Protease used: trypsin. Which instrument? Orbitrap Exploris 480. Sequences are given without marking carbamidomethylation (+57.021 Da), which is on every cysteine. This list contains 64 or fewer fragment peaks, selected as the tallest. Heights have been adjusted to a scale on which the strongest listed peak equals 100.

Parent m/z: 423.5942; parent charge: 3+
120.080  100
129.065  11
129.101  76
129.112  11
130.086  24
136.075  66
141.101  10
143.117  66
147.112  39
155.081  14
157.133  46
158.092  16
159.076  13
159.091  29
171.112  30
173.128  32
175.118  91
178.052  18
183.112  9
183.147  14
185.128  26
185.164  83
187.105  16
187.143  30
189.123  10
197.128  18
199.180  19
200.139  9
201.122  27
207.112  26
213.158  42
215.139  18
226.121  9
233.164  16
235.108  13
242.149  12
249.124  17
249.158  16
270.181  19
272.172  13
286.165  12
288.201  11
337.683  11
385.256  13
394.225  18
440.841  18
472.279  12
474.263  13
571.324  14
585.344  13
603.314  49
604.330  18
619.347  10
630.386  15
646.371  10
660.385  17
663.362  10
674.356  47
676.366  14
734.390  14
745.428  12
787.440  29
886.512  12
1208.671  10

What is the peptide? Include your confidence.
VLGIVLAGGEGKR
Estimated probability: 0.99

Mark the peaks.
y1 175.118
a2 185.164
y6 603.314
y7 674.356
b2 213.158
y8 787.440
b3 270.181
y8^2+ 394.225
y1-17 158.092
y12^2+ 585.344
y9 886.512
internal LAG 242.149
immonium R 129.112
y7^2+ 337.683